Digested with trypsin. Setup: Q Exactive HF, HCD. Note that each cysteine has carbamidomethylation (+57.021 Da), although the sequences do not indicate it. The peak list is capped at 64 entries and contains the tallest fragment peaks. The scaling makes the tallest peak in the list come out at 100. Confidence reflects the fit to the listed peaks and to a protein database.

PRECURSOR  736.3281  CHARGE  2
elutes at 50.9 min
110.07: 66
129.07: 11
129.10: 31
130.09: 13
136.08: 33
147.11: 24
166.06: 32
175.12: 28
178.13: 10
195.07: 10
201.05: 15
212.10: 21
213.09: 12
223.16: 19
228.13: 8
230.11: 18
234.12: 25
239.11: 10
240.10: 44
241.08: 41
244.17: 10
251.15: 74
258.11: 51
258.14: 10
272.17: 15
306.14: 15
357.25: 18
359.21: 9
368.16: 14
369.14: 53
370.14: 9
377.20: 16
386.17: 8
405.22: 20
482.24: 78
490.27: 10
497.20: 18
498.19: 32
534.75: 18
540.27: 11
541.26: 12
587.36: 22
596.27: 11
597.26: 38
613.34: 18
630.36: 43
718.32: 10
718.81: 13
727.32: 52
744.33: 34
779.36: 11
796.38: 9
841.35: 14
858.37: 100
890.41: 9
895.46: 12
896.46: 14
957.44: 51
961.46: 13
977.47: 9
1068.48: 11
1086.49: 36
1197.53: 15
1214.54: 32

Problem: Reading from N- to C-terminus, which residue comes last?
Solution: The residue is arginine (R).

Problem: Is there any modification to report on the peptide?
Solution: Nope.

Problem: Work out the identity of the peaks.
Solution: 175.12 = y1; 482.24 = y4; 597.26 = y5; 744.33 = y6; 858.37 = y7; 957.44 = y8; 1086.49 = y9; 1214.54 = y10; 258.11 = b2; 386.17 = b3; 841.35 = y7-NH3; 1068.48 = y9-H2O; 240.10 = b2-H2O; 241.08 = b2-NH3; 368.16 = b3-H2O; 369.14 = b3-NH3; 497.20 = b4-H2O; 498.19 = b4-NH3; 596.27 = b5-H2O; 230.11 = a2; 727.32 = precursor-H2O 2+; 136.08 = imm(Y)

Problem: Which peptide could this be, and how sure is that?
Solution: QEQEVNFDGSYR
Assignment confidence: 99%
Other possibilities: none close